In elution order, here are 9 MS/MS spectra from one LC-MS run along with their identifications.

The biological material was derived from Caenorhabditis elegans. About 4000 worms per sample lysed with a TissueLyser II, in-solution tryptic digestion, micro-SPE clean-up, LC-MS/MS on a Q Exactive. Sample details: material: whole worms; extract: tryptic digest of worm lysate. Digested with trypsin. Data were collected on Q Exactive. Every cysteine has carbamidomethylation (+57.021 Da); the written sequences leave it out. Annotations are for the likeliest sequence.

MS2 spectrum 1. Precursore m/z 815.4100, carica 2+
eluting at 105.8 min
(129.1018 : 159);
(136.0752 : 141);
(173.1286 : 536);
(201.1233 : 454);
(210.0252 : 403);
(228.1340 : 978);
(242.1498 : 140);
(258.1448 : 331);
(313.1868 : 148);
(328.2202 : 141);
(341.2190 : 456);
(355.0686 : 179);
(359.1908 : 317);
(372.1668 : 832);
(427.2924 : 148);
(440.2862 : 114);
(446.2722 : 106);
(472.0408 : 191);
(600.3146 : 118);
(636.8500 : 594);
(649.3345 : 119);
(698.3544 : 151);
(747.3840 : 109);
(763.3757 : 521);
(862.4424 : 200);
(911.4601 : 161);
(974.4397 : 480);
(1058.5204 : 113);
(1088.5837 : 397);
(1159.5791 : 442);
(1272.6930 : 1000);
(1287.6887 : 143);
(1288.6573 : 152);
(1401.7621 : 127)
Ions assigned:
- 911.4601: y8
- 1058.5204: y9
- 1159.5791: y10
- 698.3544: y12^2
- 372.1668: b3
- 129.1018: y1-H2O
- 258.1448: y2-H2O
- 228.1340: internal GGL
- 136.0752: immonium Y
Proposed sequence: YAHVTFFFNGGLEK [90%]
Source protein: 2,3-bisphosphoglycerate-independent phosphoglycerate mutase (ipgm-1, G5EFZ1)
Protein positions: 360-373

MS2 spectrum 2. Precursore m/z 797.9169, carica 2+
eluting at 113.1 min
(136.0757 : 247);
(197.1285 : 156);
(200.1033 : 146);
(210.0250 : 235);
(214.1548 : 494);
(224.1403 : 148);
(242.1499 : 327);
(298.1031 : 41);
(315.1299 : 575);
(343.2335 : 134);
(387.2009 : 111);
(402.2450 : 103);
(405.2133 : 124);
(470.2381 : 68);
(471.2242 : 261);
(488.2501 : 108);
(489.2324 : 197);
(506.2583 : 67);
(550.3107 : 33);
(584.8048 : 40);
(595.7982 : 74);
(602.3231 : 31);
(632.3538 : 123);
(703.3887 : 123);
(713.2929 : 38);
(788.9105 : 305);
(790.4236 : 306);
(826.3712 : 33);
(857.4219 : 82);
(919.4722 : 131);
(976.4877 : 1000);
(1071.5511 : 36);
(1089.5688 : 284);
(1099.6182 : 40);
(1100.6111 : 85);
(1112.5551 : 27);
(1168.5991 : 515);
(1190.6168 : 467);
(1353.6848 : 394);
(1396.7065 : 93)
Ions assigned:
- 402.2450: y3
- 632.3538: y5
- 703.3887: y6
- 790.4236: y7
- 919.4722: y8
- 976.4877: y9
- 1089.5688: y10
- 1190.6168: y11
- 1353.6848: y12
- 242.1499: b2
- 405.2133: b3
- 506.2583: b4
- 1071.5511: y10-H2O
- 224.1403: b2-H2O
- 387.2009: b3-H2O
- 488.2501: b4-H2O
- 489.2324: b4-NH3
- 602.3231: b5-NH3
- 214.1548: a2
- 788.9105: precursor-H2O^2
- 136.0757: immonium Y
Proposed sequence: QIYTLGESAMVNLR [99%]
Source protein: E1 ubiquitin-activating enzyme (uba-1, Q27481)
Protein positions: 111-124

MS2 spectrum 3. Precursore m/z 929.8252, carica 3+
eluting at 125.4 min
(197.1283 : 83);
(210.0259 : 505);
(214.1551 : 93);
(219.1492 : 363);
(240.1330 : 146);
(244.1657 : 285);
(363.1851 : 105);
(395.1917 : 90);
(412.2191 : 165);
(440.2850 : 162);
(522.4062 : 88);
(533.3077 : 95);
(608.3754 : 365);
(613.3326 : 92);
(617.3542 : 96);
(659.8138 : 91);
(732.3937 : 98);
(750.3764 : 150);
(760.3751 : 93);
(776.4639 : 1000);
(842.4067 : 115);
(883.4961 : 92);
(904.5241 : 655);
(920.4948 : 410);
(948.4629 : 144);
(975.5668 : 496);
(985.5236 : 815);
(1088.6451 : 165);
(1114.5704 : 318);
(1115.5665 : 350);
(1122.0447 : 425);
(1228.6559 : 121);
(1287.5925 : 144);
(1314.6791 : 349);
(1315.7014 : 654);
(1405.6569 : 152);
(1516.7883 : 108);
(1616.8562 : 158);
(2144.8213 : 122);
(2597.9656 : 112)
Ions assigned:
- 244.1657: y2
- 440.2850: y4
- 608.3754: y6
- 776.4639: y8
- 904.5241: y10
- 975.5668: y11
- 1088.6451: y12
- 842.4067: b8
- 240.1330: b2-NH3
- 533.3077: internal PAPAPV
Proposed sequence: QKPAAMSQPSPFGPFGALAGAPAPAPVPK [90%]
Source protein: Conserved Edge Expressed protein (cee-1, Q19824)
Protein positions: 322-350

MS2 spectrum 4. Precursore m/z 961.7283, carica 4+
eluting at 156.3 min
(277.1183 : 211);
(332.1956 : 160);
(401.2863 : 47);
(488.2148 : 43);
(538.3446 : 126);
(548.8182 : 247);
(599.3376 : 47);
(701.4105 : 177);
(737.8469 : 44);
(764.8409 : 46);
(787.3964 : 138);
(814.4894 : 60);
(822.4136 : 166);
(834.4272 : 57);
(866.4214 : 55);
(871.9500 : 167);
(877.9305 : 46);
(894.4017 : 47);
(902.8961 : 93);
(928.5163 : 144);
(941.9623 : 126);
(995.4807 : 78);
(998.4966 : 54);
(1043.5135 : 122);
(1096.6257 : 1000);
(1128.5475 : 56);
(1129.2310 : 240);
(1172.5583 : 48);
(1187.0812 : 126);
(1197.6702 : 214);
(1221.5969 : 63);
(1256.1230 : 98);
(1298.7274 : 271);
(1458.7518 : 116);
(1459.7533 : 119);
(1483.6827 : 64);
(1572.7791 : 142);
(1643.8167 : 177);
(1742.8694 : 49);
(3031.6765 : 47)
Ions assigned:
- 401.2863: y3
- 538.3446: y4
- 701.4105: y5
- 814.4894: y6
- 1096.6257: y9
- 548.8182: y9^2
- 1197.6702: y10
- 599.3376: y10^2
- 1298.7274: y11
- 1458.7518: y12
- 1572.7791: y13
- 1643.8167: y14
- 822.4136: y14^2
- 1742.8694: y15
- 871.9500: y15^2
- 1128.5475: y29^3
- 332.1956: b3
- 277.1183: internal FE
- 1459.7533: y12 iso1
Proposed sequence: IAFEGTFEAQQLHDTNWIVANCTTPANIYHLLR [90%]
Source protein: 2-oxoglutarate dehydrogenase, mitochondrial (ogdh-1, O61199)
Protein positions: 813-845

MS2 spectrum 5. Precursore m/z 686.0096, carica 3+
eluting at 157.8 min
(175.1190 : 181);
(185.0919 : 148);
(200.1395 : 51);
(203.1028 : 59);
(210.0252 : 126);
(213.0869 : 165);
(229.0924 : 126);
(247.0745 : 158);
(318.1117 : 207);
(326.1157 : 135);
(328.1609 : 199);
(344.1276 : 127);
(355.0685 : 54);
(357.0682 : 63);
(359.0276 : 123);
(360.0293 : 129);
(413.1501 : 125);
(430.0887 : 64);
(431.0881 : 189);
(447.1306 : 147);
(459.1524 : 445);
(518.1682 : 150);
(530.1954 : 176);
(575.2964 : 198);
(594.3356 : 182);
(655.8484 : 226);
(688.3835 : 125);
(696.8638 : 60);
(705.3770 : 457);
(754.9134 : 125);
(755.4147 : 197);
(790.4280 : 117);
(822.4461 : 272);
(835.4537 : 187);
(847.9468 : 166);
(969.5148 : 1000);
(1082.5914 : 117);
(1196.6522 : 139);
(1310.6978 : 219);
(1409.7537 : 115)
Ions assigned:
- 175.1190: y1
- 594.3356: y5
- 822.4461: y7
- 969.5148: y8
- 1082.5914: y9
- 1196.6522: y10
- 655.8484: y11^2
- 1409.7537: y12
- 705.3770: y12^2
- 754.9134: y13^2
- 790.4280: y14^2
- 847.9468: y15^2
- 696.8638: y12-NH3^2
- 213.0869: b2-H2O
- 344.1276: b3-H2O
- 459.1524: b4-H2O
- 530.1954: b5-H2O
- 203.1028: a2
- 229.0924: internal NN
- 247.0745: internal MD
- 318.1117: internal MDA
- 328.1609: internal VNN
- 755.4147: y13^2 iso1
Proposed sequence: ETMDAVVNNIFDLYAGKR [99%]
Source protein: T-complex protein 1 subunit theta (cct-8, Q9N358)
Protein positions: 486-503

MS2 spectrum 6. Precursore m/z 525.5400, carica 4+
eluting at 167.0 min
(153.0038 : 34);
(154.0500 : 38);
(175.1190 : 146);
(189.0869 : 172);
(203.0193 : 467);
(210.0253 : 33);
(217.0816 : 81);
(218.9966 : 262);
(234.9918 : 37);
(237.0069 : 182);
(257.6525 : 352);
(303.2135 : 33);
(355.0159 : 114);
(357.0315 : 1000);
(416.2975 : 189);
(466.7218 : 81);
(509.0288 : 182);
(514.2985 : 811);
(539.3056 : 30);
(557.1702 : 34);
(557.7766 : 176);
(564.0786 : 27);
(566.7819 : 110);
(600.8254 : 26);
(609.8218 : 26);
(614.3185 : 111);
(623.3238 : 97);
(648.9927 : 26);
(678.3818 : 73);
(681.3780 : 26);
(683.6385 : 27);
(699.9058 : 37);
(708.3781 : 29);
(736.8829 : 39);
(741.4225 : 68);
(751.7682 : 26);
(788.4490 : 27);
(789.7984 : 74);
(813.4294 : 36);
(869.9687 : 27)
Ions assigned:
- 175.1190: y1
- 514.2985: y4
- 257.6525: y4^2
- 741.4225: y7
- 466.7218: b7^2
- 566.7819: b9^2
- 623.3238: b10^2
- 708.3781: b12^2
- 736.8829: b13^2
- 557.7766: b9-H2O^2
- 614.3185: b10-H2O^2
Proposed sequence: KFDFWHAVTLLGGIPLER [90%]
Source protein: Kinetochore-associated protein rod-1 (rod-1, Q20849)
Protein positions: 1317-1334

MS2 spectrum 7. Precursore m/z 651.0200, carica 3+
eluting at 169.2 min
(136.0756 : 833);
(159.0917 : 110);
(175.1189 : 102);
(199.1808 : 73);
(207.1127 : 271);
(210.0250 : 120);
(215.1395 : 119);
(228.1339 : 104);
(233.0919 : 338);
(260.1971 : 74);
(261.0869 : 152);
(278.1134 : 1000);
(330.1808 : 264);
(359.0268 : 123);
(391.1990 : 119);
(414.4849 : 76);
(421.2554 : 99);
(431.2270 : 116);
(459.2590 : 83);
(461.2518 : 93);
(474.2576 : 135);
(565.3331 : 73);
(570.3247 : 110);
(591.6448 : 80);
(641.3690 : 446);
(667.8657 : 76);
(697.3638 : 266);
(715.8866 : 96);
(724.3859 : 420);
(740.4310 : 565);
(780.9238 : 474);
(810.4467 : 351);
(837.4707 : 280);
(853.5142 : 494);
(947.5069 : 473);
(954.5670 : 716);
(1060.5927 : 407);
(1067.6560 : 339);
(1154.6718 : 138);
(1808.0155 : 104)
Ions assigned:
- 175.1189: y1
- 421.2554: y3
- 697.3638: y5
- 810.4467: y6
- 947.5069: y7
- 474.2576: y7^2
- 1060.5927: y8
- 724.3859: y12^2
- 780.9238: y13^2
- 837.4707: y14^2
- 278.1134: b2
- 391.1990: b3
- 261.0869: b2-NH3
- 228.1339: internal NI
- 136.0756: immonium Y
Proposed sequence: YNIINSSVLHLFEFVR [99%]
Source protein: Serine/threonine-protein phosphatase 4 regulatory subunit 3-like central domain-containing protein (smk-1, H2KYN6)
Protein positions: 763-778
Probable second peptide in the scan: FSLTLVAFYLK (2+, m/z 651.38): y2 260.1971, y4 570.3247, y5 641.3690, y6 740.4310, y7 853.5142, y8 954.5670

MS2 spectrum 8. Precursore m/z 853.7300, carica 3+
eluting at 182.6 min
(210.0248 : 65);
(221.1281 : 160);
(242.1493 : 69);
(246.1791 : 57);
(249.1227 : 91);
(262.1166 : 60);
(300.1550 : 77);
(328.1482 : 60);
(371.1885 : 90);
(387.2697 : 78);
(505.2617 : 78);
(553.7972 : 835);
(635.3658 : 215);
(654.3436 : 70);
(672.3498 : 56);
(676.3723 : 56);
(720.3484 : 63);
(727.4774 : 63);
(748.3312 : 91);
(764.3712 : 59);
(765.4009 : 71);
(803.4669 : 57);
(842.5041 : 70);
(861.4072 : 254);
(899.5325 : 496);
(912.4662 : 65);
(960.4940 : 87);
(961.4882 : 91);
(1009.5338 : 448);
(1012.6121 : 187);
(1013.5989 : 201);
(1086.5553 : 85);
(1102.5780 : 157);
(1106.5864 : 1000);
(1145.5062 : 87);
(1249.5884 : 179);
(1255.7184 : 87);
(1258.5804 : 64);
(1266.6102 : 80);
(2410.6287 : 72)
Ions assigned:
- 246.1791: y2
- 765.4009: y6
- 912.4662: y7
- 1009.5338: y8
- 505.2617: y8^2
- 1106.5864: y9
- 553.7972: y9^2
- 1266.6102: y10
- 249.1227: b2
- 1249.5884: y10-NH3
- 720.3484: b6-NH3
- 1145.5062: b9-NH3
- 221.1281: a2
- 262.1166: internal FN
Proposed sequence: TFIFNNFDYMCPPFYENIVK [90%]
Source protein: Tryptophan--tRNA ligase, cytoplasmic (wars-1, G5EDY2)
Protein positions: 181-200

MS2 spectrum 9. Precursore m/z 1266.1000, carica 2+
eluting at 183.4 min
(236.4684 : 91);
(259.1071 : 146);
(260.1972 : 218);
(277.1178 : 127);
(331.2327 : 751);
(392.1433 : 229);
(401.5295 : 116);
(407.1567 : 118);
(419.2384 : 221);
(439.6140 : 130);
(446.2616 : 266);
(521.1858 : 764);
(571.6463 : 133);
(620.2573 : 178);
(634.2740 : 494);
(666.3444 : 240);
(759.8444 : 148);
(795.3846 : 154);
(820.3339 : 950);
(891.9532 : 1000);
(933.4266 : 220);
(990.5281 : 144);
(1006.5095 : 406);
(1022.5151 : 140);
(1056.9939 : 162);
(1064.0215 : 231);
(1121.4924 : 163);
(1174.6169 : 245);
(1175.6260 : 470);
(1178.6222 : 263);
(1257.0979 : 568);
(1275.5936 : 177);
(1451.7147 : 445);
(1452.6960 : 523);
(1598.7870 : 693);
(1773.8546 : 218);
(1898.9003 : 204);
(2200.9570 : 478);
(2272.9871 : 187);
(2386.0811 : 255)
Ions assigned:
- 260.1972: y2
- 331.2327: y3
- 446.2616: y4
- 666.3444: y6
- 795.3846: y7
- 1022.5151: y9
- 1178.6222: y10
- 1451.7147: y13
- 1598.7870: y14
- 891.9532: y16^2
- 277.1178: b2
- 521.1858: b4
- 634.2740: b5
- 820.3339: b7
- 933.4266: b8
- 2200.9570: b19
- 259.1071: b2-H2O
- 1257.0979: precursor-H2O^2
- 392.1433: internal FED
- 407.1567: internal GYDA
Proposed sequence: [+42.0106]-SFEDLDALFGTDRVQEGYDALK [99%]
Source protein: TPR_REGION domain-containing protein (rmd-2, Q8MQB5)
Protein positions: 155-176